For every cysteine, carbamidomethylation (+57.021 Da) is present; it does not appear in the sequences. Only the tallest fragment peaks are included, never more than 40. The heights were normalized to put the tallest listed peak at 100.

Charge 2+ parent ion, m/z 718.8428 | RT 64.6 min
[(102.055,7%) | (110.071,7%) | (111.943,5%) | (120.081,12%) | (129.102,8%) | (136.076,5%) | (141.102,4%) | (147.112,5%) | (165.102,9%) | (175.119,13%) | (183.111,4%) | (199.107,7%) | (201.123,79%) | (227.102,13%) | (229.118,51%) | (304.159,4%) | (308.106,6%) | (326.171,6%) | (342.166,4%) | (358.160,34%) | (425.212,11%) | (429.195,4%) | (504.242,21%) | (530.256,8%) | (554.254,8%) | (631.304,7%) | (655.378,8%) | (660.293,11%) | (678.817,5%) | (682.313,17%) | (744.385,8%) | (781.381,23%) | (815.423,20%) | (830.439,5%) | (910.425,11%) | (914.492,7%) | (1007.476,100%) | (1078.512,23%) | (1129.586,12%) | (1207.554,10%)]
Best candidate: FCSQVALTPEER - confident, 99%
Modified residues: only the fixed ones
Theoretical neutral mass: 1435.6766 Da
Explained intensity: 17%
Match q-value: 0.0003
Source protein: VPS9 domain-containing protein 1 (Vps9d1, Q8C190)
Protein positions: 222-233
Protein's organism: Mus musculus
Observed mass: 1435.671 Da
Annotated peaks: 175.12 y1, 304.16 y2, 530.26 y4, 631.30 y5, 744.39 y6, 815.42 y7, 914.49 y8, 1129.59 y10, 308.11 b2, 102.06 Imm-E, 120.08 Imm-F

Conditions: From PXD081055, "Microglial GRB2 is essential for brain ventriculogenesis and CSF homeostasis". The sample was obtained from Mus musculus. Conditions of this sample: material: whole brain; genotype: microglia-specific Grb2 knockout (Cx3cr1-Cre Grb2 fl/fl); health: hydrocephalus. The digesting enzyme was trypsin. Which instrument and fragmentation? Q Exactive Plus and HCD.